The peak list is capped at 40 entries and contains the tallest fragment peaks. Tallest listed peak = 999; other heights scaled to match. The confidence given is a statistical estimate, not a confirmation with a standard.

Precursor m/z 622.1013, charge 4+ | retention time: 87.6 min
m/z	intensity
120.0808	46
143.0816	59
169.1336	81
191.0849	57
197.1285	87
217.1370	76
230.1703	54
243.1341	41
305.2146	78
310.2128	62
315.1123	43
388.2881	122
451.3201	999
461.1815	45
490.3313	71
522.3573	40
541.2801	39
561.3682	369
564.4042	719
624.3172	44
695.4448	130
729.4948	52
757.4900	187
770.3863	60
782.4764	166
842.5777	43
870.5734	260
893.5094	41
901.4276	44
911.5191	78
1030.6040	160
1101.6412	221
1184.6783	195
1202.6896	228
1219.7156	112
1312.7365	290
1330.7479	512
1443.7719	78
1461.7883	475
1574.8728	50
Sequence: AGK[TMTpro]PVIC[Carbamidomethyl]ATQMLESMIK[TMTpro]
Confidence: 0.99
Modifications: a TMTpro tag on K3, carbamidomethylation on C7 and a TMTpro tag on K17
Cleavages seen: 13 of 16
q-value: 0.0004
Observed mass: 2484.376 Da
What each peak is: 169.13 -> int PV-CO, 197.13 -> int PV, 243.13 -> int LE, 305.21 -> cleaved tag, 310.21 -> int PVI, 451.32 -> y1, 461.18 -> int C[Carbamidomethyl]ATQ, 490.33 -> int GK[TMTpro], 541.28 -> int PVIC[Carbamidomethyl]A, 561.37 -> b3, 564.40 -> y2, 695.44 -> y3, 729.49 -> a5, 757.49 -> b5, 782.48 -> y4, 842.58 -> a6, 870.57 -> b6, 893.51 -> y5-H2O, 911.52 -> y5, 1030.60 -> b7, 1101.64 -> b8, 1184.68 -> b9-H2O, 1202.69 -> b9, 1312.74 -> b10-H2O, 1330.75 -> b10, 1443.77 -> b11-H2O, 1461.79 -> b11, 1574.87 -> b12

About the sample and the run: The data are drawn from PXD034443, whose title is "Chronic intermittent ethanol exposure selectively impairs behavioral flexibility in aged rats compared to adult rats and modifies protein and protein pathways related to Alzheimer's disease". Species sampled: Rattus norvegicus. The sample: material: hippocampus; time: young adult (8 weeks old at start); tmt mix: ethanol gavage and water gavage rats; fraction: 15. Digested with trypsin. Measured on Q Exactive HF.